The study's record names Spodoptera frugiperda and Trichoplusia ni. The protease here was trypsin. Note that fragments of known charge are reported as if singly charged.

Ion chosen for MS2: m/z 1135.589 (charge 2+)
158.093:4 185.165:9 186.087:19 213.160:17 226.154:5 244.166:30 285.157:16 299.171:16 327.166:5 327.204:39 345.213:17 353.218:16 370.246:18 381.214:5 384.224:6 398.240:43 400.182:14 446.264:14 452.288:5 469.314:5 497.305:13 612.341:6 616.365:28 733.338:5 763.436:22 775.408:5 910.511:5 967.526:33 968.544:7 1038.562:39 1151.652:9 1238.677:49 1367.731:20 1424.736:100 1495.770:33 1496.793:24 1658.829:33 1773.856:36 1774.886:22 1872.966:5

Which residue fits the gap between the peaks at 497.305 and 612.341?
They sit 115.036 apart, and that matches aspartate (D) (residue mass 115.027).

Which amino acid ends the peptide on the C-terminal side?
Lysine, K.

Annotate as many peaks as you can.
- NA-CO internal, 158.093
- a2, 185.165
- NA internal, 186.087
- b2, 213.160
- y2-H2O, 226.154
- y2, 244.166
- NAV internal, 285.157
- LNA internal, 299.171
- b3, 327.204
- y3, 345.213
- a4, 370.246
- b4-NH3, 381.214
- b4, 398.240
- NAVD internal, 400.182
- y4, 446.264
- a5, 469.314
- b5, 497.305
- b6, 612.341
- y6, 616.365
- y7, 763.436
- b7, 775.408
- y8, 910.511
- y9, 967.526
- y10, 1038.562
- y11, 1151.652
- y12, 1238.677
- y13, 1367.731
- y14, 1424.736
- y15, 1495.770
- y16, 1658.829
- y17, 1773.856
- y18, 1872.966

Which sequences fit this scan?
VLNAVDYAGESLAGFFGITTPK
Match confidence: high, 99%

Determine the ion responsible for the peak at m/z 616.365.
At m/z 616.365 the ion is y6, which denotes the last 6 residues (GITTPK), charge 1+.

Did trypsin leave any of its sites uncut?
Zero.

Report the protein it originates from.
Protein FAM177A1 (LOC113495653, A0A7E5VPP3, Trichoplusia ni), residues 66 to 87.